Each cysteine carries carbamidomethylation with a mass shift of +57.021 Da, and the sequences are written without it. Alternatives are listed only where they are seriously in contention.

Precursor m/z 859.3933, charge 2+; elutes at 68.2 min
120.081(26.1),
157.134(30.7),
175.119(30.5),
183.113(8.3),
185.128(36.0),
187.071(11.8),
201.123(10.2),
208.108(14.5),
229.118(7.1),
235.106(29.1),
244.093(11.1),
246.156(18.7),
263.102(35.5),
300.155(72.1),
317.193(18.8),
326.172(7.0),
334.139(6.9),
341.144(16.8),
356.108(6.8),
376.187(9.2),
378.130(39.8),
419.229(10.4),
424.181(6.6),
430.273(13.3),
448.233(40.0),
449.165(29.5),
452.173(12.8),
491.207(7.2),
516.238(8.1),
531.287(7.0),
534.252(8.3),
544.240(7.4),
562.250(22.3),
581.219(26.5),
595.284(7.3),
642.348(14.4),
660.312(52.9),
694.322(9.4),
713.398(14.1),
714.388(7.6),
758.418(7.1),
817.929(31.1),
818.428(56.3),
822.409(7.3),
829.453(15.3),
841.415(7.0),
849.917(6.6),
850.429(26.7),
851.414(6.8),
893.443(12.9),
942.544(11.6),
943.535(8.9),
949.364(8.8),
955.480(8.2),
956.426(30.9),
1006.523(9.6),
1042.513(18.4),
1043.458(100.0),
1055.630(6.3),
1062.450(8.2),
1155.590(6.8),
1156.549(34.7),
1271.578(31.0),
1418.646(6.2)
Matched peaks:
1043.46: y10
300.16: b3
660.31: y6
448.23: y4
378.13: internal-DFD
185.13: b2
263.10: internal-DF
1156.55: y11
1271.58: y12
956.43: y9
157.13: a2
175.12: y1
449.17: internal-ADFD
235.11: internal-DF-CO
120.08: F immonium
562.25: b5
317.19: y3
246.16: y2
187.07: internal-AD
201.12: internal-LS
376.19: internal-FDL
183.11: internal-LS-H2O
534.25: a5
544.24: b5-H2O
229.12: internal-DL
334.14: internal-ADF
1418.65: y13
Possible sequences:
#1 IADFDLSN[-17.0265]QAPDMAAR (0.45)
#2 IADFDLSNQ[-17.0265]APDMAAR (0.30)
#3 another sequence or form (0.25)
Localization is not certain.
Observed mass: 1716.772 Da

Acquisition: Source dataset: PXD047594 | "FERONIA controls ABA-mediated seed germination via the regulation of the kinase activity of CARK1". Sample species: Arabidopsis thaliana. The sample: material: immunoprecipitated protein; extract: immunoprecipitation, tryptic digest. The peptides result from digestion with trypsin. MS instrument: Q Exactive HF | fragmentation: HCD.